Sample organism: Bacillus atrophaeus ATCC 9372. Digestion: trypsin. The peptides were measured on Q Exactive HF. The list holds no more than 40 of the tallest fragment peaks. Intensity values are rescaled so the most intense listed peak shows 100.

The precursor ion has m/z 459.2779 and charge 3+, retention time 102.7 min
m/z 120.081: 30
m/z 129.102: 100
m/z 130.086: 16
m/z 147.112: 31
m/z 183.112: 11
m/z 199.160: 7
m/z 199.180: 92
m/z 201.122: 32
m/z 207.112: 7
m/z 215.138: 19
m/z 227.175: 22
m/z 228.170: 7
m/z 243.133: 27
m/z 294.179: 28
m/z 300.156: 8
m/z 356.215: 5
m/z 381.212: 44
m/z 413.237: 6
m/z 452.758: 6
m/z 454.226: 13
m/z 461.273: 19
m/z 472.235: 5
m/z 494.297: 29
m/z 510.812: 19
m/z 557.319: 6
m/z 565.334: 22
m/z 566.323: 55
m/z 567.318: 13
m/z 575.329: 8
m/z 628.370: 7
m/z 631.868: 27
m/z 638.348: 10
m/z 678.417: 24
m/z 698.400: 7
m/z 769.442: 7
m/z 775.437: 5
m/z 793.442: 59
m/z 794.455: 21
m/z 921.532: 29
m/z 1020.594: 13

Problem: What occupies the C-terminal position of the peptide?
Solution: K, lysine.

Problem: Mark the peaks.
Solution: 147.112 -> y1 +K, 294.179 -> y2 +F, 381.212 -> y3 +S, 494.297 -> y4 +I, 565.334 -> y5 +A, 678.417 -> y6 +L, 793.442 -> y7 +D, 921.532 -> y8 +K, 461.273 -> y8^2+, 1020.594 -> y9 +V, 510.812 -> y9^2+, 575.329 -> y10^2+ +E, 631.868 -> y11^2+ +L, 227.175 -> b2 +LL, 356.215 -> b3 +E, 698.400 -> b6 +VKD, 129.102 -> y1-H2O, 130.086 -> y1-NH3, 775.437 -> y7-H2O, 452.758 -> y8-NH3^2+, 566.323 -> y10-H2O^2+, 794.455 -> b7-NH3, 199.180 -> a2, 183.112 -> int. IS-H2O, 201.122 -> int. IS, 215.138 -> int. LE-CO, 228.170 -> int. VK, 243.133 -> int. LE, 300.156 -> int. DLA, 413.237 -> int. DLAI, 472.235 -> int. EVKD, 120.081 -> Imm-F

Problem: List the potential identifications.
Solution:
#1 LLEVKDLAISFK - 99%

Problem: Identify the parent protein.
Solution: Oligopeptide ABC transporter ATP-binding protein (BATR1942_03365, A0ABM5LUV5), residues 4 to 15.

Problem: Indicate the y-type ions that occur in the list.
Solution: y1, y2, y3, y4, y5, y6, y7, y8, y9, y10 and y11.

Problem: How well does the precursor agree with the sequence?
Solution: Since the calculated m/z is 459.2780, the error works out to -0.3 ppm.

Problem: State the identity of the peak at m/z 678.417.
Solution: m/z 678.417: y6, the last 6 residues (LAISFK), charge 1+.